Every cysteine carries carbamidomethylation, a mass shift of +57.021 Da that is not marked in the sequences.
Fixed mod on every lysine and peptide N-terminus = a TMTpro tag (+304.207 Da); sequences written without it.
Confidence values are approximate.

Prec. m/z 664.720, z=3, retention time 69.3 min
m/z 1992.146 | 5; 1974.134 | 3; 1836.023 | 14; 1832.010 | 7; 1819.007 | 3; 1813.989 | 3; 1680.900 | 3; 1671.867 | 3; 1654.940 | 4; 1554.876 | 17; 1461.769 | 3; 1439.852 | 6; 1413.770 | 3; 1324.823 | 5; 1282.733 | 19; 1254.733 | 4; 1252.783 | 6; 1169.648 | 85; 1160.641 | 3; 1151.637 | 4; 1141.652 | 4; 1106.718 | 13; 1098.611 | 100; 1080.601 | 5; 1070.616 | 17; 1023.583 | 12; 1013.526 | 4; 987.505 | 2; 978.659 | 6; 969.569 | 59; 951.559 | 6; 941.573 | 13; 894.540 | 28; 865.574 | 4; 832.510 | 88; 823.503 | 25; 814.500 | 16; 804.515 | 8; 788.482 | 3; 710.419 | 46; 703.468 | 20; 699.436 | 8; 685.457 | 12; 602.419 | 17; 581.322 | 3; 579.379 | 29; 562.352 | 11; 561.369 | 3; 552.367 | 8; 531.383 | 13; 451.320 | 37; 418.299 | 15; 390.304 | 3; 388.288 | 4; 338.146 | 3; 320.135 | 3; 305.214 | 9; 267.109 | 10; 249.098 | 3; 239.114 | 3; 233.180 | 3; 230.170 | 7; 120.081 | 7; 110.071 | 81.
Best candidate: ILATEHEALMQK (prob. 99%)
Mods: only the fixed ones
Molecular formula: C76[13C]14H152N18[15N]4O25S
Calculated monoisotopic mass: 1991.1371 Da
Backbone bonds with an ion: 11 of 11
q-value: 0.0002
Protein: Ras-specific guanine nucleotide-releasing factor 1 (Rasgrf1, P28818)
Residues: 131-142
Protein's organism: Rattus norvegicus
Neutral mass: 1991.138 Da
Residues the ladder does not order: none
Assigned peaks: imm(H) 110.071, internal-EH-CO 239.114, internal-EH-H2O 249.098, internal-EH 267.109, cleaved tag 305.214, internal-HEA-H2O 320.135, internal-HEA 338.146, a1 390.304, b1 418.299, y1 451.320, b2 531.383, y2-H2O 561.369, y2-NH3 562.352, y2 579.379, b3 602.419, b4-H2O 685.457, b4 703.468, y3 710.419, a5 804.515, b5-H2O 814.500, y4 823.503, b5 832.510, y5 894.540, a6 941.573, b6-H2O 951.559, b6 969.569, y6 1023.583, a7 1070.616, b7-H2O 1080.601, b7 1098.611, a8 1141.652, b8-H2O 1151.637, y7 1160.641, b8 1169.648, a9 1254.733, b9 1282.733, b10 1413.770, y10 1461.769, parent 1992.146

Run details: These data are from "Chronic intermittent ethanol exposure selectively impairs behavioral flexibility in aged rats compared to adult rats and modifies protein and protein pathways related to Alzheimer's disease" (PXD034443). Source organism: Rattus norvegicus. Conditions of this sample: material: hippocampus; time: young adult (8 weeks old at start); tmt mix: ethanol gavage and water gavage rats; fraction: 6. Digestion of the proteins employed trypsin. Spectrometer: Q Exactive HF.